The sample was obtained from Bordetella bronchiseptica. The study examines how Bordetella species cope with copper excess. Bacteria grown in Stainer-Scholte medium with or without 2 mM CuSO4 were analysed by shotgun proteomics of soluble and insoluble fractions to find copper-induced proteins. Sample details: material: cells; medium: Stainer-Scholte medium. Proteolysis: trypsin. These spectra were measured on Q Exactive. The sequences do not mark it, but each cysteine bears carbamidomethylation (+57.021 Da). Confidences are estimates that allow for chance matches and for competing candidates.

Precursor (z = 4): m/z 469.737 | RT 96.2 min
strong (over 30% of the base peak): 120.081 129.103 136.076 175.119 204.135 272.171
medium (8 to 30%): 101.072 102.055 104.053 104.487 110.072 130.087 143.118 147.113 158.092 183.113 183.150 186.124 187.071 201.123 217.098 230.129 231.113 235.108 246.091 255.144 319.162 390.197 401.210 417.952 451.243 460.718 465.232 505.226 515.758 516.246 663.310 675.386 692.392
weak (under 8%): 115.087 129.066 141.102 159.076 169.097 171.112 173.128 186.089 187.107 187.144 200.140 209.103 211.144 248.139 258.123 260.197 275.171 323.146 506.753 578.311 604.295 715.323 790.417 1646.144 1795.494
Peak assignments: Imm-E 102.055 | Imm-H 110.072 | y(1)-H2O 129.103 | y(1)-NH3 130.087 | a(2) 143.118 | y(1) 147.113 | b(2) 171.112 | y(2)-H2O 186.124 | y(2)-NH3 187.107 | y(2) 204.135 | y(3) 319.162 | int HAN 323.146 | y(4) 390.197 | b(9)++ 465.232 | y(5) 505.226 | b(10)-H2O++ 506.753 | b(10)++ 515.758 | y(6) 604.295 | y(7)-H2O 715.323
Proposed peptide: LGLDHAHANTLEVDADGK [0.99]
Modifications: none
Share of listed intensity explained: 35%
Bond coverage: 9 of 17
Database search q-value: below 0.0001
Species: Bordetella bronchiseptica
Precursor neutral mass: 1874.919 Da